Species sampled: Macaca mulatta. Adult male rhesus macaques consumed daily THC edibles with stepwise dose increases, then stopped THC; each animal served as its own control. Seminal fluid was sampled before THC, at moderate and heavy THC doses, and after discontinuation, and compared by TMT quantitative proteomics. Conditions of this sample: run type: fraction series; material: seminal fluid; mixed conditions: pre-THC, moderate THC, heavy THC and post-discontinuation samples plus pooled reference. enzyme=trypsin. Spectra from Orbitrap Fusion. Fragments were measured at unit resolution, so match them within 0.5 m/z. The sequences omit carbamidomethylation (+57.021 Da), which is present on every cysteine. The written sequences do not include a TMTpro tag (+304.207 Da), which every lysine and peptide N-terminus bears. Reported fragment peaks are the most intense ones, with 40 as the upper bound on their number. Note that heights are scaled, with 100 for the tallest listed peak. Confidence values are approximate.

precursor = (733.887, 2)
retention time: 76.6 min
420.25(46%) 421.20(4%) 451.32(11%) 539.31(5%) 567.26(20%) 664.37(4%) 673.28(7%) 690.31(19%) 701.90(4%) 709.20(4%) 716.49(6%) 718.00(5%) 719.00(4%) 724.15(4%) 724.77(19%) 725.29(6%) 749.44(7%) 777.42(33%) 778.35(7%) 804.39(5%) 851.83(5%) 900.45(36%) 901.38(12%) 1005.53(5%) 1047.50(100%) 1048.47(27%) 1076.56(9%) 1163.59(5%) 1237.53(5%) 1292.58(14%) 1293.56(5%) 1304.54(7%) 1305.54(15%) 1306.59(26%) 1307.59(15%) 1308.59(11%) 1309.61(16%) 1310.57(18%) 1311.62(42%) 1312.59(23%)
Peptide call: DFPLPMASER [secure, 99%]
Modified residues: only the fixed ones | Chemical formula: C59[13C]7H104N14[15N]2O19S | Theoretical neutral mass: 1465.7560 Da | Explained intensity: 62% | Backbone bonds with an ion: 8 of 9 | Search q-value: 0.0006 | Precursor neutral mass: 1465.759 Da
Fragment matches:
420.25(46%)(b1) 421.20(4%)(b1 13C) 451.32(11%)(unknown) 539.31(5%)(a2) 567.26(20%)(b2) 664.37(4%)(b3) 673.28(7%)(y6-NH3) 690.31(19%)(y6) 701.90(4%)(unknown) 709.20(4%)(unknown) 716.49(6%)(unknown) 718.00(5%)(unknown) 719.00(4%)(unknown) 724.15(4%)(unknown) 724.77(19%)(p-H2O²⁺) 725.29(6%)(unknown) 749.44(7%)(a4) 777.42(33%)(b4) 778.35(7%)(b4 13C) 804.39(5%)(unknown) 851.83(5%)(unknown) 900.45(36%)(y8) 901.38(12%)(y8 13C) 1005.53(5%)(b6) 1047.50(100%)(y9) 1048.47(27%)(y9 13C) 1076.56(9%)(b7) 1163.59(5%)(b8) 1237.53(5%)(unknown) 1292.58(14%)(b9) 1293.56(5%)(b9 13C) 1304.54(7%)(unknown) 1305.54(15%)(unknown) 1306.59(26%)(unknown) 1307.59(15%)(unknown) 1308.59(11%)(unknown) 1309.61(16%)(unknown) 1310.57(18%)(unknown) 1311.62(42%)(unknown) 1312.59(23%)(unknown)